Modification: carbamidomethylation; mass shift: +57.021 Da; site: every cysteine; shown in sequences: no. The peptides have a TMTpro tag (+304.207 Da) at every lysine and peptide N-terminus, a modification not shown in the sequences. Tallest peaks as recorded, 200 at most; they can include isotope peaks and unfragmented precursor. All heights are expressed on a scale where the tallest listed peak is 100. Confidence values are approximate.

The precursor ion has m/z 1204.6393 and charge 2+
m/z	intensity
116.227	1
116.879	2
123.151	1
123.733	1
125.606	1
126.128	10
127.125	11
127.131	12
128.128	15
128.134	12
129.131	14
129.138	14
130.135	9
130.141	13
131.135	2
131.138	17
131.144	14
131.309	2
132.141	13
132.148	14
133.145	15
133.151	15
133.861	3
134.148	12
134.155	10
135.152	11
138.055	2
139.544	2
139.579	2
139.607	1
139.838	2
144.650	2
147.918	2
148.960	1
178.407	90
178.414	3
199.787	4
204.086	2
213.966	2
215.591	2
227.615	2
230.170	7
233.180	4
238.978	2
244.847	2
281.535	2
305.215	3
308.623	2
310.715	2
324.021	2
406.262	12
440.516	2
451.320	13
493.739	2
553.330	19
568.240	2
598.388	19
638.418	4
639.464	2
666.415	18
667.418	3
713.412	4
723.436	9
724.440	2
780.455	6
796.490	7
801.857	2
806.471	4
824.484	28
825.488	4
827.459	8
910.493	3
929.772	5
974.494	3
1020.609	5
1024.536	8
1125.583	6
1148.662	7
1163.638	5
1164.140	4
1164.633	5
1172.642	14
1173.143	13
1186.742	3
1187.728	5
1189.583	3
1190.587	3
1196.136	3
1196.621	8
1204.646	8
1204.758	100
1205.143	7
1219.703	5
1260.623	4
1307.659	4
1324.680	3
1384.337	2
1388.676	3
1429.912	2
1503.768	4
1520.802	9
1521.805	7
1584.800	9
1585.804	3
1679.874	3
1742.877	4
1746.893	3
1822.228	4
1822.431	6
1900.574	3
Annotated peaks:
  126.128 reporter ion
  127.125 reporter ion
  127.131 reporter ion
  128.128 reporter ion
  128.134 reporter ion
  129.131 reporter ion
  129.138 reporter ion
  130.135 reporter ion
  130.141 reporter ion
  131.135 reporter ion
  131.138 reporter ion
  131.144 reporter ion
  132.141 reporter ion
  132.148 reporter ion
  133.145 reporter ion
  133.151 reporter ion
  134.148 reporter ion
  134.155 reporter ion
  135.152 reporter ion
  305.215 tag ion
  406.262 b_1
  451.320 y_1
  553.330 b_2
  598.388 y_2
  638.418 a_3
  666.415 b_3
  667.418 b_3 M+1
  713.412 y_3
  723.436 b_4
  724.440 b_4 M+1
  796.490 a_5
  806.471 b_5-18
  824.484 b_5
  825.488 b_5 M+1
  827.459 y_4
  910.493 y_5-64
  974.494 y_5
  1020.609 b_7
  1024.536 y_6-64
  1125.583 y_7-64
  1148.662 b_8
  1172.642 p-64^2
  1173.143 p-64^2 M+1
  1189.583 y_7
  1190.587 y_7 M+1
  1196.136 p-17^2
  1196.621 y_8-64
  1204.646 p^2
  1205.143 p^2 M+1
  1219.703 b_9
  1260.623 y_8
  1324.680 y_9-64
  1388.676 y_9
  1520.802 y_11-64
  1521.805 y_11-64 M+1
  1584.800 y_11
  1585.804 y_11 M+1
  1742.877 y_13
  1746.893 b_14-64
Proposed sequence: TFIGTPVQATNM[Oxidation]NDFK (0.99)
Molecular formula: C95[13C]14H172N22[15N]4O32S
Calculated mass: 2407.2703 Da
Error: -2.6 ppm
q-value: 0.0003
Precursor neutral mass: 2407.264 Da
Termini: one end was not made by the enzyme
Order not fixed by the main ion series: P6-V7, T10-N11

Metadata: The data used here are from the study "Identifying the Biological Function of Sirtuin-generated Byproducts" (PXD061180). Source species: Homo sapiens. Sample conditions: strain: HCT116; material: cell lysate; extract: soluble fraction after 48-58 °C heat gradient; multiplexed treatments: water control, O-acetyl-ADP-ribose, ADP-ribose, nicotinamide, NAD, AMP (1 mM each). enzyme=trypsin. Acquisition details: instrument Orbitrap Fusion Lumos, fragmentation HCD.